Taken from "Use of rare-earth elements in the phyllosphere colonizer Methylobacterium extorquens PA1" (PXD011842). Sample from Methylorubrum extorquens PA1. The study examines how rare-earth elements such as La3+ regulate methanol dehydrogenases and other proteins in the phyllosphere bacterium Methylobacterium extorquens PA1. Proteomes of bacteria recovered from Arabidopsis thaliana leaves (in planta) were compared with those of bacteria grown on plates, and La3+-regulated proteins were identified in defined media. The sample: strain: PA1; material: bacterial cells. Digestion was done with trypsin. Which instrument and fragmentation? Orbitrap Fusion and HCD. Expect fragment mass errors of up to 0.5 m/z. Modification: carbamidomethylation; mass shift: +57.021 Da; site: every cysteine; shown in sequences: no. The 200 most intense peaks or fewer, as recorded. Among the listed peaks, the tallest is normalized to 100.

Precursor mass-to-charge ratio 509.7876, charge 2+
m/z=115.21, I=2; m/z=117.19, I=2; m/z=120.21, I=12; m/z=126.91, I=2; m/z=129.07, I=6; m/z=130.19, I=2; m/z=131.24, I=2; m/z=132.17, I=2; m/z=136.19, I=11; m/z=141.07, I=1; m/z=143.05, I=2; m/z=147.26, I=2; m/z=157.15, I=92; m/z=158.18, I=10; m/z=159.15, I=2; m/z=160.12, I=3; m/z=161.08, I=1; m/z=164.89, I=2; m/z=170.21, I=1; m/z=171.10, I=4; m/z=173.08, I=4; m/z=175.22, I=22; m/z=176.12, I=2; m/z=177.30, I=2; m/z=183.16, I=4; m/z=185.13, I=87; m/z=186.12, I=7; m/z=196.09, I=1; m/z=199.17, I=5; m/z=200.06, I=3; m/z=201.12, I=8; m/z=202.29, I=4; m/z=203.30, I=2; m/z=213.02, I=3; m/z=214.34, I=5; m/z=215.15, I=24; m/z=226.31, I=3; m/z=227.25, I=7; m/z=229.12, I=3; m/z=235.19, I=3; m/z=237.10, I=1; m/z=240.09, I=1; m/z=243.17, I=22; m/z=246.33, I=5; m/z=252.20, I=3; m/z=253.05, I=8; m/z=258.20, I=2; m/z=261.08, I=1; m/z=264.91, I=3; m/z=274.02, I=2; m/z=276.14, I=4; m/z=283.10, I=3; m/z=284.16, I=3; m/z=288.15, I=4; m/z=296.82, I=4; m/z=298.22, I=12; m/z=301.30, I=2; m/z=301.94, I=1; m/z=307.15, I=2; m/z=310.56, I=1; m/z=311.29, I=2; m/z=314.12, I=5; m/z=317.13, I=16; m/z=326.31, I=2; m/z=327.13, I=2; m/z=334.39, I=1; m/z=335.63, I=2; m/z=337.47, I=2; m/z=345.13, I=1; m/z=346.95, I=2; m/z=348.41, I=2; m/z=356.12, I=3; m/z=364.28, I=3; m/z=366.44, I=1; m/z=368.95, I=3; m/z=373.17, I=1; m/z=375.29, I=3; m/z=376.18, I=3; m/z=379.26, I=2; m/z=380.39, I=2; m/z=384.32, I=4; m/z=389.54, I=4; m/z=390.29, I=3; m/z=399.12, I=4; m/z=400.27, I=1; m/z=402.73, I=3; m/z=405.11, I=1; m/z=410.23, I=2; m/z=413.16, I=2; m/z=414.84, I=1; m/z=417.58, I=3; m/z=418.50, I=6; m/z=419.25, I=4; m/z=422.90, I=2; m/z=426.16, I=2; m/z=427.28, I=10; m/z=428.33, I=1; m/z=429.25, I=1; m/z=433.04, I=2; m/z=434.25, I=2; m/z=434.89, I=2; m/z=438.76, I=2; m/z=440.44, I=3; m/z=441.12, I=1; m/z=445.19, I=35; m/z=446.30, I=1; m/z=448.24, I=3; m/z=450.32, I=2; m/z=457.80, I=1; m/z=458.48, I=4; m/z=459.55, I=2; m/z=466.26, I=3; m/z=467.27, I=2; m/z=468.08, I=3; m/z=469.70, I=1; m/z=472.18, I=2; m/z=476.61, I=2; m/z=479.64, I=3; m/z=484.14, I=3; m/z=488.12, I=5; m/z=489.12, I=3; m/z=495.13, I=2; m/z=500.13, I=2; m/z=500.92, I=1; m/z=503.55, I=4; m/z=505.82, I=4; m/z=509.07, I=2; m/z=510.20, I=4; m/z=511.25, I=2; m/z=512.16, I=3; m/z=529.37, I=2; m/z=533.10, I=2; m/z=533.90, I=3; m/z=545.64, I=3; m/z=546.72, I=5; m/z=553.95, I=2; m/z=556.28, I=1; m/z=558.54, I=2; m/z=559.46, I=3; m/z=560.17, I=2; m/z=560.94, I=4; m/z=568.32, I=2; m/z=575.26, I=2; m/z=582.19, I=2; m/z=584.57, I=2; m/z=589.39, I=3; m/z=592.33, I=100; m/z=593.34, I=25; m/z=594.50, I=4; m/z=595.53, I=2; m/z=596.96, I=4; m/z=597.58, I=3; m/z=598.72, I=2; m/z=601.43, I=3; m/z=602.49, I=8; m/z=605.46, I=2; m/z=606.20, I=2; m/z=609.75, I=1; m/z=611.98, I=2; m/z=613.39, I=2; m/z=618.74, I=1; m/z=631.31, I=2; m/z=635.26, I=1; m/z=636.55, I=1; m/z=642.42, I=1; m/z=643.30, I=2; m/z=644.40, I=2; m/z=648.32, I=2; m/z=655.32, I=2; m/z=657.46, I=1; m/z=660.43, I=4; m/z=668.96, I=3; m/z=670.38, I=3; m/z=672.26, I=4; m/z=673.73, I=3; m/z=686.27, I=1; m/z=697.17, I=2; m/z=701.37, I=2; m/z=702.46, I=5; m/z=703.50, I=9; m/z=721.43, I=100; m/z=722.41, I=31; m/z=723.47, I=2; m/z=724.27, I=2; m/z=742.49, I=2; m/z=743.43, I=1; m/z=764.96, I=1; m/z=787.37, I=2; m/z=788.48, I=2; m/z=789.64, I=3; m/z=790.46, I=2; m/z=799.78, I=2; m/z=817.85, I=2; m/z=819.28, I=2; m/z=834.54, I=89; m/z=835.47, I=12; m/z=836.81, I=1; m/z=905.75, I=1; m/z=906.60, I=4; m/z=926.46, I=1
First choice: ALLEFQAAR, probability 0.99
PTMs: none
Monoisotopic mass: 1017.5607 Da
Precursor error: -0.1 ppm
Explained intensity: 56%
Backbone bonds with an ion: 6 of 8
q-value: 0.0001
Neutral mass: 1017.561 Da
Fragment annotation: y5 at 592.33, y6 at 721.43, a2 at 157.15, y7 at 834.54, b2 at 185.13, y4 at 445.19, y6 iso1 at 722.41, y5 iso1 at 593.34, y1 at 175.22, y3 at 317.13, y7 iso1 at 835.47, imm. F at 120.21, b3 at 298.22, b4 at 427.28, y6-18 at 703.50, b6 at 702.46, b4 iso1 at 428.33, y4 iso1 at 446.30